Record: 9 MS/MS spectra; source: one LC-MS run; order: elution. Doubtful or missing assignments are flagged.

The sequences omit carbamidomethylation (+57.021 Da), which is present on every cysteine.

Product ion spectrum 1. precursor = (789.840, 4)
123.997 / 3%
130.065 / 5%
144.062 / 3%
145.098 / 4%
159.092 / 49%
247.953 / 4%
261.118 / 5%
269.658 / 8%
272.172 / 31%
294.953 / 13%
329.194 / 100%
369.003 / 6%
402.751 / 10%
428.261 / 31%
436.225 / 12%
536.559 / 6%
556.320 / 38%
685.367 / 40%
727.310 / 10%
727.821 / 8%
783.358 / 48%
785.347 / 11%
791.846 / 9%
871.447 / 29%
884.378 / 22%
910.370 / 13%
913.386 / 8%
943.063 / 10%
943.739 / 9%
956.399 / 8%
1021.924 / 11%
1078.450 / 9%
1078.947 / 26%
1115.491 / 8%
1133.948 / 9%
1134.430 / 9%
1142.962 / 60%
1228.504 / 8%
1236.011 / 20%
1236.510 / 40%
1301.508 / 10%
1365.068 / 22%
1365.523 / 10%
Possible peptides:
1. KNHSVNEEEQEEQGEGSEDEWEQVGPR via the M+1 peak 0.85
Modifications: none
Molecular formula: C128H191N39O55
Neutral mass: 3155.331 Da (M+1 peak)
Peak identities: 272.172 y2 | 329.194 y3 | 428.261 y4 | 556.320 y5 | 685.367 y6 | 871.447 y7 | 436.225 y7^2+ | 1115.491 y9 | 727.310 b12^2+ | 884.378 b15^2+ | 956.399 b17^2+ | 1078.450 b19^2+ | 1142.962 b20^2+ | 1236.011 b21^2+ | 943.063 b24^3+ | 1133.948 b20-H2O^2+ | 1134.430 b20-NH3^2+ | 785.347 p-NH3^4+ | 159.092 W immonium | 1078.947 b19^2+ isotope | 1236.510 b21^2+ isotope

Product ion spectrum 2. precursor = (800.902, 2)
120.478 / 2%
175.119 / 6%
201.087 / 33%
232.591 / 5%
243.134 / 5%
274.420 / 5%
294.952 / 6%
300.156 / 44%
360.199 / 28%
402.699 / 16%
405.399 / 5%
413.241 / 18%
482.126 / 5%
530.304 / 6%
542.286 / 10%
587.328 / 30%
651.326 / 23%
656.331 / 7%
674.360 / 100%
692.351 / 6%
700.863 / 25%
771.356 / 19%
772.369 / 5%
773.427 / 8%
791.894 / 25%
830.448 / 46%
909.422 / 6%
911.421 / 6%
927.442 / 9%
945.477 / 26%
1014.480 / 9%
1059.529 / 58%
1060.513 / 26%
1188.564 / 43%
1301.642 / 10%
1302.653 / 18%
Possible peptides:
1. AEVLENDGVSGGLGQR 0.99
Modifications: none
Molecular formula: C65H109N21O26
Neutral mass: 1599.789 Da
Peak identities: 175.119 y1 | 360.199 y3 | 530.304 y5 | 587.328 y6 | 674.360 y7 | 773.427 y8 | 830.448 y9 | 945.477 y10 | 1059.529 y11 | 1188.564 y12 | 1301.642 y13 | 651.326 y13^2+ | 700.863 y14^2+ | 201.087 b2 | 300.156 b3 | 413.241 b4 | 542.286 b5 | 656.331 b6 | 771.356 b7 | 927.442 b9 | 1014.480 b10 | 692.351 y14-NH3^2+ | 909.422 b9-H2O | 791.894 p-H2O^2+ | 243.134 internal LE

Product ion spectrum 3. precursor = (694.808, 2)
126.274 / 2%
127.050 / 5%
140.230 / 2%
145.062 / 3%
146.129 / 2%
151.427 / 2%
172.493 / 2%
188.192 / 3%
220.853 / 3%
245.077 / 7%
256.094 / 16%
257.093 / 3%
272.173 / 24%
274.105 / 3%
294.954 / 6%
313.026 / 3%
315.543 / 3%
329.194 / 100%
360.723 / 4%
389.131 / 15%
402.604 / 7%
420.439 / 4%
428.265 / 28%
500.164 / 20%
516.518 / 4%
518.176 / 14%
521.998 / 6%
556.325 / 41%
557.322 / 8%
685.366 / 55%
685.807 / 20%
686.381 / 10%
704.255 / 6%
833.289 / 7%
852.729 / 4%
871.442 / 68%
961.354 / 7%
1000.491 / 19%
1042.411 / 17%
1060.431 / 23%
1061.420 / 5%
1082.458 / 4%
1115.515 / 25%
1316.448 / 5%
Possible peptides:
1. GSEDEWEQVGPR 0.99
Modifications: none
Molecular formula: C58H85N17O23
Neutral mass: 1387.601 Da
Peak identities: 272.173 y2 | 329.194 y3 | 428.265 y4 | 556.325 y5 | 685.366 y6 | 871.442 y7 | 1000.491 y8 | 1115.515 y9 | 145.062 b2 | 274.105 b3 | 389.131 b4 | 518.176 b5 | 704.255 b6 | 961.354 b8 | 1060.431 b9 | 127.050 b2-H2O | 256.094 b3-H2O | 500.164 b5-H2O | 1042.411 b9-H2O | 685.807 p-H2O^2+ | 245.077 internal ED

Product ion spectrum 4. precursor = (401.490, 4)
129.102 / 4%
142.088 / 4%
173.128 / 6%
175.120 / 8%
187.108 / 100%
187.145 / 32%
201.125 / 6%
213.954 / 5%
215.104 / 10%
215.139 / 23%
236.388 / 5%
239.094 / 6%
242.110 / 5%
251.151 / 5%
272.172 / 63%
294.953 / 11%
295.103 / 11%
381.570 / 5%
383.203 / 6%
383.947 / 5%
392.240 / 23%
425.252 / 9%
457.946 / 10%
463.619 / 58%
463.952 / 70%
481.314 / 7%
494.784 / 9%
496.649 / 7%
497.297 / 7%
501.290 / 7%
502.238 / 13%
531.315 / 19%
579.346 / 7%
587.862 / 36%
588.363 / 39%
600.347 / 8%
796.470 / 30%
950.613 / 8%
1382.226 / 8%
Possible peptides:
1. N[Deamidated]VTLIHKPVSLQPR 0.99
Modifications: deamidation on N1
Molecular formula: C72H123N21O20
Neutral mass: 1601.931 Da
Peak identities: 175.120 y1 | 272.172 y2 | 600.347 y5 | 796.470 y7 | 531.315 y9^2+ | 587.862 y10^2+ | 392.240 y10^3+ | 463.619 y12^3+ | 496.649 y13^3+ | 215.104 b2 | 383.203 y3-NH3 | 579.346 y10-NH3^2+ | 187.108 a2 | 173.128 internal VT-CO | 187.145 internal TL-CO | 201.125 internal VT | 215.139 internal TL | 251.151 internal IH | 463.952 y12^3+ isotope | 588.363 y10^2+ isotope

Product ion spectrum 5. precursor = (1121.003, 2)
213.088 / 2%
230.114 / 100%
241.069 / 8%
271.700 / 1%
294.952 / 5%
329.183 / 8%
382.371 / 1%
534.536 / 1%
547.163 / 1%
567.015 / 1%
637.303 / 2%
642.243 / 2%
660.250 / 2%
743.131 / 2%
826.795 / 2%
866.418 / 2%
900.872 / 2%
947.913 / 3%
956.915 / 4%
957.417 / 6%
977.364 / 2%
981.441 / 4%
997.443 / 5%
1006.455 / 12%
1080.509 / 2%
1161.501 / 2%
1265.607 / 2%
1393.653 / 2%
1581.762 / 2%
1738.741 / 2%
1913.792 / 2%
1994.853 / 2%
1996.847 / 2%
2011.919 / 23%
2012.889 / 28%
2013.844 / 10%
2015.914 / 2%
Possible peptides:
1. DGGDDSISTEALVN[Deamidated]GHANSAVPN 0.85
Modifications: deamidation on N14
Molecular formula: C90H141N27O40
Neutral mass: 2239.991 Da
Peak identities: 230.114 y2 | 329.183 y3 | 866.418 y9 | 981.441 y10 | 1080.509 y11 | 1393.653 y14 | 1581.762 y16 | 547.163 b6 | 660.250 b7 | 977.364 b10 | 1161.501 b12 | 956.915 b20^2+ | 2011.919 b21 | 1006.455 b21^2+ | 213.088 y2-NH3 | 642.243 b7-H2O | 947.913 b20-H2O^2+ | 1994.853 b21-NH3 | 997.443 b21-H2O^2+ | 957.417 b20^2+ isotope

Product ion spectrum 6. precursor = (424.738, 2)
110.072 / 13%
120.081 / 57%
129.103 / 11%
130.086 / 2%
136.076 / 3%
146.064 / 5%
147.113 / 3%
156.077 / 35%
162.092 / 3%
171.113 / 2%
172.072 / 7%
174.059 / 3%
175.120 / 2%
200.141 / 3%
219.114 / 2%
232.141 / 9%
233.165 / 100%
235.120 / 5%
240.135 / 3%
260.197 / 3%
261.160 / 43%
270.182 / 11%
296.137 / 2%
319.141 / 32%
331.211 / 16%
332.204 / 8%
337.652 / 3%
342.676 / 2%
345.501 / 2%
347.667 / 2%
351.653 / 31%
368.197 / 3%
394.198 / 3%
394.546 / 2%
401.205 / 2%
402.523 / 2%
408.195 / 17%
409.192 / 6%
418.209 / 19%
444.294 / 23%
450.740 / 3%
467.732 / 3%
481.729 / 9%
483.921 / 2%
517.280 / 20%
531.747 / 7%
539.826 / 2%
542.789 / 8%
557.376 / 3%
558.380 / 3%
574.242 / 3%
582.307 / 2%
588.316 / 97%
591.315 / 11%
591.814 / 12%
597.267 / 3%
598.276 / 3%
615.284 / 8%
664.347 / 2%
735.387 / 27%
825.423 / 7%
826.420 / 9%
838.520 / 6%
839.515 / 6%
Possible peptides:
1. LFAVVYH 0.99
Modifications: none
Molecular formula: C43H61N9O9
Neutral mass: 847.461 Da
Peak identities: 156.077 y1 | 319.141 y2 | 418.209 y3 | 517.280 y4 | 588.316 y5 | 735.387 y6 | 368.197 y6^2+ | 261.160 b2 | 233.165 a2 | 171.113 internal AV | 219.114 internal FA | 270.182 internal AVV | 110.072 H immonium | 120.081 F immonium | 136.076 Y immonium

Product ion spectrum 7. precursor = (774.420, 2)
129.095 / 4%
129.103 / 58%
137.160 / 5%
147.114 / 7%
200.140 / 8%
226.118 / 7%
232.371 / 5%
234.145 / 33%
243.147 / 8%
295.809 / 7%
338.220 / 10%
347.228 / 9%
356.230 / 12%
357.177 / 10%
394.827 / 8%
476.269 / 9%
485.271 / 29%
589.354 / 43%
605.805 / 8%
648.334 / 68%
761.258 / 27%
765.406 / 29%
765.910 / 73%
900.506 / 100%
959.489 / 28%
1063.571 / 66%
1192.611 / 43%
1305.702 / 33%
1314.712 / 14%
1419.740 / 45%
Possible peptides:
1. KNIEYPVDLEISK 0.99
Modifications: none
Molecular formula: C70H114N16O23
Neutral mass: 1546.825 Da
Peak identities: 147.114 y1 | 234.145 y2 | 347.228 y3 | 476.269 y4 | 589.354 y5 | 900.506 y8 | 1063.571 y9 | 1192.611 y10 | 1305.702 y11 | 1419.740 y12 | 243.147 b2 | 356.230 b3 | 485.271 b4 | 648.334 b5 | 959.489 b8 | 1314.712 b11 | 129.103 y1-H2O | 226.118 b2-NH3 | 338.220 b3-H2O | 765.406 p-H2O^2+ | 765.910 p-NH3^2+ | 357.177 internal NIE

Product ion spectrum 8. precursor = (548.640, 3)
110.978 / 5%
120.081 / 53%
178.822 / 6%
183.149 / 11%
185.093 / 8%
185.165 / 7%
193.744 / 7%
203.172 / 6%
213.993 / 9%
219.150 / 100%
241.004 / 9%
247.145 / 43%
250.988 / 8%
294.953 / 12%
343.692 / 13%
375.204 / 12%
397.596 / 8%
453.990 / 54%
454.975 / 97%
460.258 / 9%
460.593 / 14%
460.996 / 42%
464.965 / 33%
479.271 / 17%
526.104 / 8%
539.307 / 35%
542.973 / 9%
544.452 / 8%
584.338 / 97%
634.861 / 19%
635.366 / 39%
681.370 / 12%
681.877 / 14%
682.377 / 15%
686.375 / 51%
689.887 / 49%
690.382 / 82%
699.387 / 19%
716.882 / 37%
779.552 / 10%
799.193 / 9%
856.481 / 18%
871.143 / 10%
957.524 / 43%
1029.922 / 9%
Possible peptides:
1. FVQTPITGIFGGHIR via the M+1 peak 0.80
2. FVQ[Deamidated]TPITGIFGGHIR 0.10
The 1 Da shift has two readings: isotope or deamidation.
Neutral mass: 1642.898 Da (M+1 peak)
Peak identities, taking the likeliest candidate: 539.307 y5 | 343.692 y6^2+ | 856.481 y8 | 479.271 y9^2+ | 584.338 y11^2+ | 634.861 y12^2+ | 247.145 b2 | 375.204 b3 | 689.887 y13-H2O^2+ | 690.382 y13-NH3^2+ | 219.150 a2 | 120.081 F immonium | 635.366 y12^2+ isotope

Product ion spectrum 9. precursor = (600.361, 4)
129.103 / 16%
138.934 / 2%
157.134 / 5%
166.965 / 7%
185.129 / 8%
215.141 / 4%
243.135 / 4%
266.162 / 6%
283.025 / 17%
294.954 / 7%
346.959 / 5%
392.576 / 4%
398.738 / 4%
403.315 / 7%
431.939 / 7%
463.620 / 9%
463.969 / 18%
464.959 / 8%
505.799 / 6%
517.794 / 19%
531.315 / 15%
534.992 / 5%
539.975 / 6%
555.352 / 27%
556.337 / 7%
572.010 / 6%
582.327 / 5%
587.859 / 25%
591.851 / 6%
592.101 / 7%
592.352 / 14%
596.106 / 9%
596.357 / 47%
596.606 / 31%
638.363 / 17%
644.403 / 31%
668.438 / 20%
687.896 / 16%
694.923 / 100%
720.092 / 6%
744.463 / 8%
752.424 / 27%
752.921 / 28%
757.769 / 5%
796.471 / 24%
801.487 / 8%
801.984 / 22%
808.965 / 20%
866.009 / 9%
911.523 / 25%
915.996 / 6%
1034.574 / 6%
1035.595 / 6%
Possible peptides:
1. KIAELLENVTLIHKPVSLQPR 0.90
Modifications: none
Molecular formula: C109H188N30O30
Neutral mass: 2397.415 Da
Peak identities: 796.471 y7 | 398.738 y7^2+ | 531.315 y9^2+ | 587.859 y10^2+ | 644.403 y11^2+ | 694.923 y12^2+ | 463.620 y12^3+ | 744.463 y13^2+ | 801.487 y14^2+ | 866.009 y15^2+ | 555.352 b5 | 668.438 b6 | 911.523 b8 | 505.799 b9^2+ | 801.984 b14^2+ | 534.992 b14^3+ | 596.106 p-NH3^4+ | 157.134 internal IA-CO | 185.129 internal IA | 215.141 internal TL | 243.135 internal EL | 266.162 internal HK

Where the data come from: Taxonomy: Homo sapiens. The spectra were recorded with HCD fragmentation.